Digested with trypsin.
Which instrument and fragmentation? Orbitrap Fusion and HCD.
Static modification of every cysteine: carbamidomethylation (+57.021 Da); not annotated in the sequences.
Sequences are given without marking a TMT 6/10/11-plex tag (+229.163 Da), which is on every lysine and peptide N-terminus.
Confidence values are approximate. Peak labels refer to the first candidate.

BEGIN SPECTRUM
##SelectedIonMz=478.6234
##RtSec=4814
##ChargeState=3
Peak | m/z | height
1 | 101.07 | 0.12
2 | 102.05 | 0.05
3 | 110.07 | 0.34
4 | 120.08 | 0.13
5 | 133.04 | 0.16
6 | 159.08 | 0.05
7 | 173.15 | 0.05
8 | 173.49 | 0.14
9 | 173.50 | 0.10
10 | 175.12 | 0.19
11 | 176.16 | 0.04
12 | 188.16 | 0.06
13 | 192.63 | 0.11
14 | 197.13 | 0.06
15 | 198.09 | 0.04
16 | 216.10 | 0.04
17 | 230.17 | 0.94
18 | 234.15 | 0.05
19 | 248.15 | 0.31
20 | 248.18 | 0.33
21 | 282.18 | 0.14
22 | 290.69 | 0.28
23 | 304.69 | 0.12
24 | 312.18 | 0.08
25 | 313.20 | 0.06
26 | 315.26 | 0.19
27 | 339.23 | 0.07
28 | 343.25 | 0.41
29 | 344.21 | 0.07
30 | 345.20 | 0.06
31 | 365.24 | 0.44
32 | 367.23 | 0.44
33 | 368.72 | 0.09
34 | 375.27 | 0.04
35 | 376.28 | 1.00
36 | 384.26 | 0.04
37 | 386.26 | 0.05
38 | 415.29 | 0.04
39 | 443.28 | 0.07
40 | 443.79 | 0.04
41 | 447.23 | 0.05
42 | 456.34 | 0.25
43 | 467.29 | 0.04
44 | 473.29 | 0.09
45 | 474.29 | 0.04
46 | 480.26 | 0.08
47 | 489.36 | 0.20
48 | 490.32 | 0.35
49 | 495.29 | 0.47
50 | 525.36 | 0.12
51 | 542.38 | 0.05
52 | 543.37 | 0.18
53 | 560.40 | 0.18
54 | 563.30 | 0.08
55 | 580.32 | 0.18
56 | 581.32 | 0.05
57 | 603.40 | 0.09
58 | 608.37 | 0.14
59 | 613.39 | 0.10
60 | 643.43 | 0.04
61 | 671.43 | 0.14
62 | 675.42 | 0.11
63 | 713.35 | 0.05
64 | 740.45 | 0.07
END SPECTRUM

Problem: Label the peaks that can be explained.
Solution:
376.28	y1
490.32	y2
603.40	y3
343.25	b1
456.34	b2
543.37	b3
671.43	b4
473.29	y2-NH3
525.36	b3-H2O
315.26	a1
643.43	a4
101.07	imm. Q
133.04	imm. C(cam)
230.17	intact tag

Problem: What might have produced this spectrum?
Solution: IISQCLNK
Confidence: 99%